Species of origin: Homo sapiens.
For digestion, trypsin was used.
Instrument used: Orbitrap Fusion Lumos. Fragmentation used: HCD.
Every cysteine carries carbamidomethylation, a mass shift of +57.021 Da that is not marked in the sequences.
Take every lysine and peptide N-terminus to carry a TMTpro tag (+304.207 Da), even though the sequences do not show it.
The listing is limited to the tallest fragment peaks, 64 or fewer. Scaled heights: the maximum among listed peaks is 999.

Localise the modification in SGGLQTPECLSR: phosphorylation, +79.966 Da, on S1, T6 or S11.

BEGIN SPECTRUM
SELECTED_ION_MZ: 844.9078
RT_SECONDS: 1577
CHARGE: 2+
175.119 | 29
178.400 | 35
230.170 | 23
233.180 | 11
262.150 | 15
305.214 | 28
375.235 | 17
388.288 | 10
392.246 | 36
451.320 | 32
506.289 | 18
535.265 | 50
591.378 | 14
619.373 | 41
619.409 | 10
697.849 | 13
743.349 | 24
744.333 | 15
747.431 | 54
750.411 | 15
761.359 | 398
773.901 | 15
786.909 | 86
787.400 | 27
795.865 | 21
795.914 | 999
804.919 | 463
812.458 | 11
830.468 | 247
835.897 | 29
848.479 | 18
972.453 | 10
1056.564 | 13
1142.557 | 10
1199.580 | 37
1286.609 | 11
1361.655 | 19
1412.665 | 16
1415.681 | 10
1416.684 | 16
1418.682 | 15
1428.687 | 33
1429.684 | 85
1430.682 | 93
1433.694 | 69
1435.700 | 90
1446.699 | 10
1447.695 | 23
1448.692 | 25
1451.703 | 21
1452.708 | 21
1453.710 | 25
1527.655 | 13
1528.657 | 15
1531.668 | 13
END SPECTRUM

The site of modification is T6; the peptide is SGGLQT[+79.9663]PECLSR. ion(s): b1 at 392.246, b4 at 619.373 and b5 at 747.431 | fits: T6 | does not fit: S1. The modification must be on T6, not on S11, to fit y3 at 375.235, y4 at 535.265 and y6 at 761.359.

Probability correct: 99%
Peak identities: 175.119 [y1] | 262.150 [y2] | 375.235 [y3] | 535.265 [y4] | 761.359 [y6] | 392.246 [b1] | 506.289 [b3] | 619.373 [b4] | 747.431 [b5] | 743.349 [y6-H2O] | 744.333 [y6-NH3] | 972.453 [y8-H3PO4] | 1142.557 [y10-H3PO4] | 1199.580 [y11-H3PO4] | 830.468 [b6-H3PO4] | 1056.564 [b8-H3PO4] | 591.378 [a4] | 795.914 [prec-H3PO4(2+)] | 835.897 [prec-H2O(2+)] | 305.214 [whole tag]